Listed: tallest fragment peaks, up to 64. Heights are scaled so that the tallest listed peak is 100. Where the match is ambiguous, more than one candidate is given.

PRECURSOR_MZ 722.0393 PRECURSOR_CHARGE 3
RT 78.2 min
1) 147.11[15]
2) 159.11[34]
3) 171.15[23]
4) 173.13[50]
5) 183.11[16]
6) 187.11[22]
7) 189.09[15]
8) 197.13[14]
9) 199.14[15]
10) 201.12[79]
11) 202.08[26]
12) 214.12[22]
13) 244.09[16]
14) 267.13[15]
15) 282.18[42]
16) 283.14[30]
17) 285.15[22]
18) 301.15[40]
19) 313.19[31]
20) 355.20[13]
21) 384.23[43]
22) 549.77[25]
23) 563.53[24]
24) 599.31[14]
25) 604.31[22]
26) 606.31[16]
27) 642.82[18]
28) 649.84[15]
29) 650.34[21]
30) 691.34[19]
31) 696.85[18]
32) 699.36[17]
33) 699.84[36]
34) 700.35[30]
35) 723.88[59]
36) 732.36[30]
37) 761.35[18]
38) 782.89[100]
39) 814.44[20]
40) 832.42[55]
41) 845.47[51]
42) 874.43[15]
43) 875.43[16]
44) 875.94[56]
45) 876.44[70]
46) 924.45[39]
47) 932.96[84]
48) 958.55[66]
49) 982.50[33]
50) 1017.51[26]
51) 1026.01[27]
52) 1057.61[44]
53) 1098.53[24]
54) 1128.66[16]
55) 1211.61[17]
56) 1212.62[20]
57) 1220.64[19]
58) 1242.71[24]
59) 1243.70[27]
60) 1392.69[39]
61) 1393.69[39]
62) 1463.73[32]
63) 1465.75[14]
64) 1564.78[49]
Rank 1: LSVNSVTAGDYSRPLHISTF
Confidence: 0.99
Calculated mass: 2163.0960 Da
Precursor error: +0.0 ppm
Protein: Translin (TSN, Q15631)
Residues: 154-173
Species: Homo sapiens
Observed mass: 2163.096 Da
What each peak is: 267.13 y2, 604.31 y5, 814.44 y7, 1220.64 y10, 1392.69 y12, 696.85 y12(2+), 1463.73 y13, 732.36 y13(2+), 1564.78 y14, 782.89 y14(2+), 832.42 y15(2+), 875.94 y16(2+), 932.96 y17(2+), 982.50 y18(2+), 1026.01 y19(2+), 201.12 b2, 924.45 y17-NH3(2+), 183.11 b2-H2O, 282.18 b3-H2O, 173.13 a2, 159.11 int(SV-CO), 187.11 int(SV), 189.09 int(ST), 202.08 int(NS), 214.12 int(VN), 244.09 int(AGD), 283.14 int(SVN-H2O), 301.15 int(SVN), 876.44 y16(2+) isotope, 1393.69 y12 isotope

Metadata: This one is from Homo sapiens. Recorded for this sample: strain: NB4; material: cells; medium: RPMI-1640; method: label-free nanoLC-MS/MS, Q Exactive, Top10 HCD. Precursor fragmentation: HCD.